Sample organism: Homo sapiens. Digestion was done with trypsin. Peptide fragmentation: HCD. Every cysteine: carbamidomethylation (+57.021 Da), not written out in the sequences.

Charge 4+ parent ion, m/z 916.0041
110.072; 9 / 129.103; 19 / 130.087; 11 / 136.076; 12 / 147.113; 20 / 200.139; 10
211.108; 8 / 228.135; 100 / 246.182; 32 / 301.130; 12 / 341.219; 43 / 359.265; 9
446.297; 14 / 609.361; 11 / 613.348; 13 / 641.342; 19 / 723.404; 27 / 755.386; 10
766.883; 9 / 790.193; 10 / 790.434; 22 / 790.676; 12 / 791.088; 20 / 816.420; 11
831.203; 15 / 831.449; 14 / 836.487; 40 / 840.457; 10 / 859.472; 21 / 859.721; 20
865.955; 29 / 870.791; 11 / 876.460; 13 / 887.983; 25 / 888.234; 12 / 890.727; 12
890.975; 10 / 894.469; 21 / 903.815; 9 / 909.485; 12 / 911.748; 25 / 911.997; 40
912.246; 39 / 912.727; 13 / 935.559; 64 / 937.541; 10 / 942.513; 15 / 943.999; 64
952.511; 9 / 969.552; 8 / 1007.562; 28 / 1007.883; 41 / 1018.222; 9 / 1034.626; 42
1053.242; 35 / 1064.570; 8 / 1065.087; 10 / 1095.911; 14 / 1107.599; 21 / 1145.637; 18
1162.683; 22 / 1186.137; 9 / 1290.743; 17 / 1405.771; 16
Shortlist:
1) INIYHNTASNTFRVVGVKLQDQQVVINYSIVK, probability 99%
Modifications: none; Formula: C165H266N46O48; Calculated monoisotopic mass: 3659.9788 Da; Precursor mass error: +2.3 ppm; Matched intensity: 76%; Source protein: Ena/VASP-like protein (EVL, Q9UI08); Taxon: Homo sapiens; Observed mass: 3659.987 Da
Explained peaks: 147.113 -> y1 | 246.182 -> y2 | 359.265 -> y3 | 446.297 -> y4 | 609.361 -> y5 | 723.404 -> y6 | 836.487 -> y7 | 935.559 -> y8 | 1034.626 -> y9 | 1162.683 -> y10 | 1290.743 -> y11 | 1405.771 -> y12 | 937.541 -> y16++ | 969.552 -> y26+++ | 1007.562 -> y27+++ | 1053.242 -> y28+++ | 1107.599 -> y29+++ | 228.135 -> b2 | 341.219 -> b3 | 641.342 -> b5 | 755.386 -> b6 | 766.883 -> b13++ | 816.420 -> b14++ | 865.955 -> b15++ | 894.469 -> b16++ | 943.999 -> b17++ | 1186.137 -> b21++ | 791.088 -> b21+++ | 876.460 -> b23+++ | 909.485 -> b24+++ | 942.513 -> b25+++ | 1018.222 -> b27+++ | 129.103 -> y1-H2O | 130.087 -> y1-NH3 | 211.108 -> b2-NH3 | 200.139 -> a2 | 613.348 -> a5 | 911.748 -> p-NH3++++ | 301.130 -> YH internal | 110.072 -> imm H | 136.076 -> imm Y | 911.997 -> p-NH3++++ isotope | 912.246 -> p-NH3++++ 2nd isotope